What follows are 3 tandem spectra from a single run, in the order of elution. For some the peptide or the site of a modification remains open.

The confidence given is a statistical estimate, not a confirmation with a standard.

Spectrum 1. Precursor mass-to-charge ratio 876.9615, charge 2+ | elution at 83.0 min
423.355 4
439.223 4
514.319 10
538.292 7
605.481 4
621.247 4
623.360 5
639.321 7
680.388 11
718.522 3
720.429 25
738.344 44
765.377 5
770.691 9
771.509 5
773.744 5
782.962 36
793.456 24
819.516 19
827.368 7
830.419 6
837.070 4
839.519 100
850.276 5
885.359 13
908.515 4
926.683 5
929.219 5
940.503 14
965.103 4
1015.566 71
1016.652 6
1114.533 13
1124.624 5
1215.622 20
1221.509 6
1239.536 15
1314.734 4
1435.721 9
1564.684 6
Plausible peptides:
- DPPEVTVFPKEPVELG, 50%
Fragment annotation:
mz,ion
639.321,b6
738.344,b7
830.419,b15-H2O++
1015.566,y9
1215.622,y11
1314.734,y12
1435.721,b13

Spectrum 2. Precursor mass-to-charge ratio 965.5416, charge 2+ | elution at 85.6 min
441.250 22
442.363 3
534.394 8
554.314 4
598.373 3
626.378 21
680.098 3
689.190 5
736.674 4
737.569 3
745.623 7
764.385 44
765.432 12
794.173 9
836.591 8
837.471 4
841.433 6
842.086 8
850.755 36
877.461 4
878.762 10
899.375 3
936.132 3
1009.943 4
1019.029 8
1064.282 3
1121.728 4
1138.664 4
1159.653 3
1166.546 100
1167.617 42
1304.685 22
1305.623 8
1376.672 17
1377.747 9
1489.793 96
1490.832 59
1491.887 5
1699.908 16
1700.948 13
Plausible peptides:
- SSPRVVPNESIPIIPIPD, 40%
Fragment annotation:
mz,ion
441.250,y4
554.314,y5
626.378,b6
837.471,b8
1304.685,y12
1489.793,b14
1699.908,b16

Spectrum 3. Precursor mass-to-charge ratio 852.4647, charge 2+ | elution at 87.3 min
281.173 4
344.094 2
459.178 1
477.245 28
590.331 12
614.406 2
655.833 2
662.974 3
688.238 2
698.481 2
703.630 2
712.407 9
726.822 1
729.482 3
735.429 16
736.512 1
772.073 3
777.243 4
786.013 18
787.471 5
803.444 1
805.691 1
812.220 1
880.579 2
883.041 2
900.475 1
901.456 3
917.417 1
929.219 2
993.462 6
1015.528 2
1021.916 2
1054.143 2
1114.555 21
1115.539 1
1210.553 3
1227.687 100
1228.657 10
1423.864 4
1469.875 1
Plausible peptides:
- AYPRISVNNVLPVFD, 98%
Matched intensity: 64% | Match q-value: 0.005 | From protein: Cathepsin D (CTSD, P07339) | Order not fixed by the main ion series: A1-Y2, P3-V7, P12-V13, F14-D15
Fragment annotation:
mz,ion
477.245,y4
590.331,y5
712.407,b13++
735.429,y13++
787.471,b7
803.444,y7
900.475,y8-NH3
901.456,b8
1015.528,b9
1227.687,b11
1423.864,b13
1469.875,y13

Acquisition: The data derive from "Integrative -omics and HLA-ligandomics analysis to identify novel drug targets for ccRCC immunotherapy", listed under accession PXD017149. The sample derives from Homo sapiens. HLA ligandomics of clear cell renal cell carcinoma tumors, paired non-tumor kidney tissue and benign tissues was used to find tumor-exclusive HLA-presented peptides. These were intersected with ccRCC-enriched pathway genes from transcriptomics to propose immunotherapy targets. Experimental condition: material: tumor tissue; clinical group: clear cell renal cell carcinoma. There was no protease digestion in this experiment. Instrument and fragmentation method: LTQ Orbitrap, CID.